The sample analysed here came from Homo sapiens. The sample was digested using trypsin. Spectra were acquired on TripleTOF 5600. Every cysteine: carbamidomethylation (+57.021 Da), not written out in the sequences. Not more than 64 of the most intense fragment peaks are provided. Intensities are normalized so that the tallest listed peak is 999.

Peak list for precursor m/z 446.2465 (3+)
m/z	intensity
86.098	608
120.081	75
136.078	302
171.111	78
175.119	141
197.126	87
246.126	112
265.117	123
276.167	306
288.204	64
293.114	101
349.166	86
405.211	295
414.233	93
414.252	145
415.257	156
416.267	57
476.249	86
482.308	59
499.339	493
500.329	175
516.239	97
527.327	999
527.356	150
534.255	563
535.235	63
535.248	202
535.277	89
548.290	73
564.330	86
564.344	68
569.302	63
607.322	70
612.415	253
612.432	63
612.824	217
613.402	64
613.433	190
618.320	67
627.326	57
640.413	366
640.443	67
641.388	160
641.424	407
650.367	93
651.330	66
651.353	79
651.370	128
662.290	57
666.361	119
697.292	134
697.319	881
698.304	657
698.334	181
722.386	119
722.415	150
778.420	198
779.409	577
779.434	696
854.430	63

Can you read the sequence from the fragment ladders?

With a charge of 3+, the precursor at m/z 446.2465 amounts to 1335.718 Da as a neutral molecule.

y series, reading in from the C-terminus, initial value water plus a proton (19.018):
y1 175.119: +156.101 = R
y2 276.167: +101.048 = T
y3 405.211: +129.044 = E
y4 534.255: +129.044 = E
y5 697.319: +163.064 = Y
MH+ minus the last y ion: 639.41 = residues not identified by this step

From the N-terminus, the b series, with one proton (1.007) as its origin:
b? 414.252: +413.245 = residues not identified by this step
b? 527.327: +113.075 = L/I
b? 640.413: +113.086 = L/I

Combined: <gap 413.245>LLYEETR. These steps give only the mass of each gap. Mass does not tell L from I, so L stands for either.

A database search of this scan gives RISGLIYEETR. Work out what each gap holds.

RISG accounts for the 413.245 gap (calc. 413.239).
Whole peptide: calculated 1335.715 Da, measured 1335.718.

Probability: 0.99
Identified fragments:
86.098	immonium L/I
136.078	immonium Y
175.119	y1
276.167	y2
349.166	y5^2
405.211	y3
414.252	b4
499.339	a5
516.239	y4-H2O
527.327	b5
534.255	y4
640.413	b6
697.319	y5